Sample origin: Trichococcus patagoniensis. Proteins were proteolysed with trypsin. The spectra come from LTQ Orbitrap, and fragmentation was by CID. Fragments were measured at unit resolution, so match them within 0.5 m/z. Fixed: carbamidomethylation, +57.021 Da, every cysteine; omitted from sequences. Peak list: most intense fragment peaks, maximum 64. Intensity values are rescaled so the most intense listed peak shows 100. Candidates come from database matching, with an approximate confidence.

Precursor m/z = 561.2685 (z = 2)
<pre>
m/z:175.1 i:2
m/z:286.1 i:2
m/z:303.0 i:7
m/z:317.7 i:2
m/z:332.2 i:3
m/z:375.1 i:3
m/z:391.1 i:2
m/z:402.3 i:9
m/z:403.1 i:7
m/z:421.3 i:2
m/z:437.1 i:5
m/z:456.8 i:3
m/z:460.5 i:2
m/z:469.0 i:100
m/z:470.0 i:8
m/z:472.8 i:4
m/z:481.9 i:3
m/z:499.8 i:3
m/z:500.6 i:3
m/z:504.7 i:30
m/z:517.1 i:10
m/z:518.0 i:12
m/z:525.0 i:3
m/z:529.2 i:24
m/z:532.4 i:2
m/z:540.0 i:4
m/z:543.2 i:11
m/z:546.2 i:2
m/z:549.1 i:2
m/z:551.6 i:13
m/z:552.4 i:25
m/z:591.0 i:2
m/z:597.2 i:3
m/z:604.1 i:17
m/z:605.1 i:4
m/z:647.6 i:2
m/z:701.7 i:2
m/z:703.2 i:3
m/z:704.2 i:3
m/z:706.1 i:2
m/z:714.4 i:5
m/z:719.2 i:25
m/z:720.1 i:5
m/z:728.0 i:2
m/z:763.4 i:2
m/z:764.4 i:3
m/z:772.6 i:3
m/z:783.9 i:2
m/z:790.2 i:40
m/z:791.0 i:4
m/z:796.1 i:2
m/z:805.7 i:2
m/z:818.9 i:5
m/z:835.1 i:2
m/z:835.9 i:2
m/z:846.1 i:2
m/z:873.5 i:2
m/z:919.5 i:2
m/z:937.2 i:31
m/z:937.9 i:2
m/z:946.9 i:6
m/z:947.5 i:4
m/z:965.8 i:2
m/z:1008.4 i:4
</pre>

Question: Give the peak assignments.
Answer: y(2)-NH3 286.1 | y(2) 303.0 | a(4) 375.1 | y(8)^2 469.0 | y(9)^2 504.7 | y(4) 517.1 | b(5) 518.0 | p-H2O^2 552.4 | y(5) 604.1 | b(6) 605.1 | y(6) 719.2 | b(7) 720.1 | y(7) 790.2 | y(7) 13C 791.0 | y(8) 937.2 | y(9) 1008.4

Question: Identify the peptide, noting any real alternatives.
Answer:
1. IAM[+15.9949]ADSDVQR (confidence 0.99)